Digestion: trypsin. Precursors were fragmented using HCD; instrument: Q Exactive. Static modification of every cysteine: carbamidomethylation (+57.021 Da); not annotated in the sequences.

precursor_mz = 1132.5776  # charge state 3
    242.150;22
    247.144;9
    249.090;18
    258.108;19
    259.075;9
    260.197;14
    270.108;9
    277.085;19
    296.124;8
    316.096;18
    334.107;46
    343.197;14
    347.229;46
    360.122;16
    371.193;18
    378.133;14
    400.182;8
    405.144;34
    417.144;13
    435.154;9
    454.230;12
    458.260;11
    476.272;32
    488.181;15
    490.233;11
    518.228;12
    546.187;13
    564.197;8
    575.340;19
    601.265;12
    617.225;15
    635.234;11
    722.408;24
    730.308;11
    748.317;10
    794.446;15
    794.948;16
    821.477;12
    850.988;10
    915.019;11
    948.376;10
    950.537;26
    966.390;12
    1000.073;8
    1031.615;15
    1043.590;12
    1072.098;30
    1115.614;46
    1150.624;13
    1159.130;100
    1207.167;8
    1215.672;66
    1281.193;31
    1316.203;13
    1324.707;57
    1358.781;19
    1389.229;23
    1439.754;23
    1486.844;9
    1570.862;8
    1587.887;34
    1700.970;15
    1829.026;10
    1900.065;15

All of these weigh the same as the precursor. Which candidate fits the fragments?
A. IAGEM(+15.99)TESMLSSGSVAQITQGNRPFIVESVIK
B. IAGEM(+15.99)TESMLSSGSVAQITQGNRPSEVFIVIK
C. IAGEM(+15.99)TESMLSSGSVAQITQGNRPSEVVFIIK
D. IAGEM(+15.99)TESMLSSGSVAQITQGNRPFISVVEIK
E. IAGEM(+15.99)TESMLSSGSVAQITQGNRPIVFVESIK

Answer E: IAGEM(+15.99)TESMLSSGSVAQITQGNRPIVFVESIK. Matched b and y ions by option: 28 for A, 27 for B, 27 for C, 27 for D and 32 for E.

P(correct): 0.99
What each peak is: 242.150 [b3]; 247.144 [int. VF]; 249.090 [int. M(+15.99)T]; 258.108 [int. AGE]; 259.075 [int. EM(+15.99)-H2O]; 260.197 [y2]; 277.085 [int. EM(+15.99)]; 316.096 [int. GEM(+15.99)-H2O]; 334.107 [int. GEM(+15.99)]; 343.197 [a4]; 347.229 [y3]; 360.122 [int. EM(+15.99)T-H2O]; 371.193 [b4]; 378.133 [int. EM(+15.99)T]; 405.144 [int. AGEM(+15.99)]; 435.154 [int. GEM(+15.99)T]; 454.230 [b5-CH4SO]; 458.260 [y4-H2O]; 476.272 [y4]; 490.233 [a5]; 518.228 [b5]; 575.340 [y5]; 601.265 [b6-H2O]; 722.408 [y6]; 730.308 [b7-H2O]; 748.317 [b7]; 794.446 [y14++]; 794.948 [y14++ M+1]; 821.477 [y7]; 850.988 [y15++]; 915.019 [y16++]; 948.376 [b9-H2O]; 950.537 [y17++]; 966.390 [b9]; 1000.073 [y18++]; 1031.615 [y9]; 1043.590 [y19++]; 1072.098 [y20++]; 1115.614 [y21++]; 1150.624 [y22-NH3++]; 1159.130 [y22++]; 1207.167 [y23-NH3++]; 1215.672 [y23++]; 1281.193 [y24++]; 1316.203 [y25-NH3++]; 1324.707 [y25++]; 1358.781 [y12]; 1389.229 [y26++]; 1439.754 [y27++]; 1486.844 [y13]; 1570.862 [y14-NH3]; 1587.887 [y14]; 1700.970 [y15]; 1829.026 [y16]; 1900.065 [y17]